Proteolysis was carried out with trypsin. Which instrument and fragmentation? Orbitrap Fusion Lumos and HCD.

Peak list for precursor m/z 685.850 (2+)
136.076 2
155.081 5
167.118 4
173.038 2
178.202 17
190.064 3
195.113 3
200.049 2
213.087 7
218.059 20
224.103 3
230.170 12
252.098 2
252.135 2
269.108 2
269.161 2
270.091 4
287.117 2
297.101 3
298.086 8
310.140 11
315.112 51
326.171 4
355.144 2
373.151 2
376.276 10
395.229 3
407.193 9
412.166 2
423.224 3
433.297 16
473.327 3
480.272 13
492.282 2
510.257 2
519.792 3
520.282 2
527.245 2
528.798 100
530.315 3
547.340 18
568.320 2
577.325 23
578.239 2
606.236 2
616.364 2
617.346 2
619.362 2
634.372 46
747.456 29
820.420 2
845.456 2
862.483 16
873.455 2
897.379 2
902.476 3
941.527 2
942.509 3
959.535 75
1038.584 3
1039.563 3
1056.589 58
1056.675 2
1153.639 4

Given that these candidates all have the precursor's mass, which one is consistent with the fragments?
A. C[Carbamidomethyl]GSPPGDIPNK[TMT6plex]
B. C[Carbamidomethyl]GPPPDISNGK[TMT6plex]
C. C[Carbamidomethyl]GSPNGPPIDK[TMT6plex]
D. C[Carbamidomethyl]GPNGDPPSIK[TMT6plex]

C[Carbamidomethyl]GPPPDISNGK[TMT6plex], listed as B.

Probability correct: 99%
Fragment assignments: 376.276 is y1; 433.297 is y2; 547.340 is y3; 634.372 is y4; 747.456 is y5; 862.483 is y6; 959.535 is y7; 480.272 is y7++; 1056.589 is y8; 528.798 is y8++; 1153.639 is y9; 577.325 is y9++; 218.059 is b2; 315.112 is b3; 412.166 is b4; 530.315 is y3-NH3; 616.364 is y4-H2O; 617.346 is y4-NH3; 845.456 is y6-NH3; 941.527 is y7-H2O; 942.509 is y7-NH3; 1038.584 is y8-H2O; 1039.563 is y8-NH3; 519.792 is y8-H2O++; 520.282 is y8-NH3++; 568.320 is y9-H2O++; 200.049 is b2-H2O; 297.101 is b3-H2O; 606.236 is b6-H2O; 190.064 is a2; 287.117 is a3; 155.081 is GP internal; 167.118 is PP-CO internal; 195.113 is PP internal; 213.087 is PD internal; 252.135 is GPP internal; 310.140 is PPD internal; 326.171 is PDI internal; 407.193 is PPPD internal; 423.224 is PPDI internal; 510.257 is PPDIS internal; 527.245 is PDISN internal; 230.170 is whole tag